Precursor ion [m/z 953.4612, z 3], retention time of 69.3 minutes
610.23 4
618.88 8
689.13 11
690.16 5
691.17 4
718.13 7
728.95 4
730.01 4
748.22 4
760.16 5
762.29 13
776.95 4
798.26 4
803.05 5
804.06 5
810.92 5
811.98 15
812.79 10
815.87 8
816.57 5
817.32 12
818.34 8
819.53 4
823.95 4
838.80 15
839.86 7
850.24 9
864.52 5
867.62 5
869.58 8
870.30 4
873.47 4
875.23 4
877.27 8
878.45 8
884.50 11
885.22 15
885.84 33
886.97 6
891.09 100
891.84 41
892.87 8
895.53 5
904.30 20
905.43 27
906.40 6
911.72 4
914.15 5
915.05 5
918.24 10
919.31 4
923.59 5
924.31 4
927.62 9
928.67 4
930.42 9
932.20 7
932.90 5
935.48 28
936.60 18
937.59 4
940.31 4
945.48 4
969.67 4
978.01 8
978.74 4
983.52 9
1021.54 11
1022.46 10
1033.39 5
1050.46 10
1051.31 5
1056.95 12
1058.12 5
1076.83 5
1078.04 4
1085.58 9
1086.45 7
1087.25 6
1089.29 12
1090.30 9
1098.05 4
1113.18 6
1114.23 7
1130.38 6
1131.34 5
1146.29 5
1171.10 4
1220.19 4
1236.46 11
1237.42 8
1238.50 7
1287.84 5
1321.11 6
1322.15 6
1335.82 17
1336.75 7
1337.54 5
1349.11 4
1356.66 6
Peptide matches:
- TSPYGQIFRPDNFVFGQSGAGNNWAK	99%
Monoisotopic mass: 2857.3572 Da | Mass error: +1.6 ppm | Intensity explained: 35% | Bond coverage: 9 of 25 | Neutral mass: 2857.362 Da | Order not shown by the fragments: T1-S2, P3-I7, F8-R9, P10-F13, G16-Q17, G19-A20, G21-K26
Identified fragments: 689.13 y6 or b12^2; 762.29 b13^2; 811.98 b14^2; 817.32 y8; 818.34 y8 13C; 885.84 b15^2; 891.09 y24^3; 904.30 y9; 1021.54 b18^2; 1050.46 b9; 1051.31 b9 13C; 1056.95 y19^2; 1085.58 b20^2; 1089.29 y11; 1090.30 y11 13C; 1236.46 y12; 1237.42 y12 13C; 1335.82 y24^2

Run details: Protease: trypsin. Fragment ions were generated by CID. MS2 resolution: low (0.5 m/z tolerance).